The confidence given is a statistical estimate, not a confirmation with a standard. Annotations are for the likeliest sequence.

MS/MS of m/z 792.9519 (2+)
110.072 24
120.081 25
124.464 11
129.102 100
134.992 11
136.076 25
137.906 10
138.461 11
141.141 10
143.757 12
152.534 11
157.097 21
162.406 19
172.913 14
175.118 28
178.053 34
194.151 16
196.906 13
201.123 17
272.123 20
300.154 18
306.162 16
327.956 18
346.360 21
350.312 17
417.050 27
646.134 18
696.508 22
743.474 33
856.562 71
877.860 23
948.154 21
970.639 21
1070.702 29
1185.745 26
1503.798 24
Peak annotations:
y1 +R 175.118
y6 743.474
y7 +I 856.562
b2 +GV 157.097
b3 +D 272.123
a2 129.102
Assignment: GVDENTIIEVLVKR
Reliability: 90%
Calculated monoisotopic mass: 1583.8883 Da
Precursor error: +0.6 ppm
Intensity explained: 33%
From protein: Annexin (LOC106585707, A0A1S3PH49)

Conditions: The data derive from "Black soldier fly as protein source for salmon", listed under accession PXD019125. Species: Salmo salar. The sample: material: skin mucus; time: 7 weeks of feeding. Digested with trypsin. Acquisition: HCD on Q Exactive.